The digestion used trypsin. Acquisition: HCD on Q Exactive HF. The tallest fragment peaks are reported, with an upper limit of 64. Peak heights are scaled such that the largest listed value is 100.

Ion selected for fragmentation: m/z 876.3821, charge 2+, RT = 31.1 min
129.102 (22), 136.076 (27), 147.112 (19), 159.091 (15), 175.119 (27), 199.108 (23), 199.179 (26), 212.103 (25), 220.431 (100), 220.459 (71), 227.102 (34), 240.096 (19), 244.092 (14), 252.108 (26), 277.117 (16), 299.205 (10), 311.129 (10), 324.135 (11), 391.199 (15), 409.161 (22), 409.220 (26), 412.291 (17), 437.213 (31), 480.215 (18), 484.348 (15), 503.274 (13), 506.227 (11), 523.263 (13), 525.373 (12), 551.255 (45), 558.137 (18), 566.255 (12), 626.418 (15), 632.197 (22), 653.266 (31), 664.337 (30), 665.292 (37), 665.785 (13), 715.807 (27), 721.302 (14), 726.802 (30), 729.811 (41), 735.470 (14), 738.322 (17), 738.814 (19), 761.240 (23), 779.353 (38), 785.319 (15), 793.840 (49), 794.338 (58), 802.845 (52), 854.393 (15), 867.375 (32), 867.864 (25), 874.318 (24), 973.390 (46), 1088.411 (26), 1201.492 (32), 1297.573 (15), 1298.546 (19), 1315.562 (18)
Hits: {"C(+57.02)YMYQARDLAAM(+15.99)DK": "probable"}
Mods: carbamidomethylation on C1 and oxidation on M12; Monoisotopic mass: 1750.7477 Da; Backbone bonds with an ion: 5 of 13; Observed mass: 1750.750 Da
Peaks accounted for:
* 129.102 = y1-H2O
* 136.076 = immonium Y
* 147.112 = y1
* 480.215 = y4
* 551.255 = y5
* 664.337 = y6
* 779.353 = y7
* 794.338 = b13-H2O++
* 867.375 = precursor-H2O++
* 867.864 = precursor-NH3++
* 973.390 = b7
* 1088.411 = b8
* 1201.492 = b9